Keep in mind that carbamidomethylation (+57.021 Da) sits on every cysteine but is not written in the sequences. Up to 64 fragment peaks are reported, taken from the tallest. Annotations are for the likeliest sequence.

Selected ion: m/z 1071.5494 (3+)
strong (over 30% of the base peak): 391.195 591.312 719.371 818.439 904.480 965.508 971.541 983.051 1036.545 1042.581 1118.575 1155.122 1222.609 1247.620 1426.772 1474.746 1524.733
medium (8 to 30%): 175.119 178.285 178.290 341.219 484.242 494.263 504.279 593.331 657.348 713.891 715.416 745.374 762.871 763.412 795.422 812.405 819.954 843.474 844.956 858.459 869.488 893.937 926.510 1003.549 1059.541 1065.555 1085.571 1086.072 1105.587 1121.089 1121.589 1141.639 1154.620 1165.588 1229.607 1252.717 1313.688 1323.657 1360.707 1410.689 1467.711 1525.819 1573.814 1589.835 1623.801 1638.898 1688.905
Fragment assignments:
175.119 y1
341.219 b3
391.195 y3
504.279 y4
591.312 y5
715.416 b6
719.371 y6
762.871 y15++
812.405 y16++
818.439 y7
843.474 b7
893.937 y17++
965.508 y8
971.541 b8
1036.545 y9
1141.639 b10
1165.588 y10
1222.609 y11
1313.688 b12
1323.657 y12
1410.689 y13
1426.772 b13
1467.711 y14
1524.733 y15
1589.835 b14
1623.801 y16
1688.905 b15
Possible sequences:
* LVQFNIQQGIDGLYVGGSTGEAFVQSLSER | firm
Molecular formula: C142H222N38O47 | Theoretical neutral mass: 3211.6150 Da | Precursor mass error: +3.6 ppm | Explained intensity: 46%

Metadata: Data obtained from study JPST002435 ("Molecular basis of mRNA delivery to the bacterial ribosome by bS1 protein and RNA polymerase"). The sample comes from Escherichia coli. Sample details: fraction: peptide SEC fraction 6. The digestion used trypsin. The instrument in this experiment was Orbitrap Fusion Lumos; ions were fragmented by HCD.